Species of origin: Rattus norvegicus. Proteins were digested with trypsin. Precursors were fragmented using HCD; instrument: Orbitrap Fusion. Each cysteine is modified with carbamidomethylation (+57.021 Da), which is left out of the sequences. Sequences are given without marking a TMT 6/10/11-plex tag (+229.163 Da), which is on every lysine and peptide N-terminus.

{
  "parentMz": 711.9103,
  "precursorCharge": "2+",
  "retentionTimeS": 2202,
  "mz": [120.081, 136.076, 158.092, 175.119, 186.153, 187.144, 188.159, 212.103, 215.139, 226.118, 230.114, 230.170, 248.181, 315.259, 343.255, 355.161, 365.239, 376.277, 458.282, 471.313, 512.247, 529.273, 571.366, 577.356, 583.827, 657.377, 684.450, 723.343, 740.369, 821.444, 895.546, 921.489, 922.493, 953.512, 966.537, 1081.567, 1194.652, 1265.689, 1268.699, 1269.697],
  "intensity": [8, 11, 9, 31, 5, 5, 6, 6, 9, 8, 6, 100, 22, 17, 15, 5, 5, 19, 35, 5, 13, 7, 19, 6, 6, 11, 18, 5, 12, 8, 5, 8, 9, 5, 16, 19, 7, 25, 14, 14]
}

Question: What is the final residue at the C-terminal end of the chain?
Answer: Arginine, R.

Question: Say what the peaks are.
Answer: 175.119 y1 | 343.255 b1 | 471.313 b2 | 657.377 b4 | 921.489 b6 | 158.092 y1-NH3 | 315.259 a1 | 136.076 immonium Y | 230.170 whole tag

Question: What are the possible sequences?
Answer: IQGEYTLTLR
Confidence: near certain, 99%
Other contenders: none close

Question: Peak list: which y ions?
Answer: y1.

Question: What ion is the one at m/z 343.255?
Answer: The m/z 343.255 peak is b1, meaning the first residue (I), charge 1+.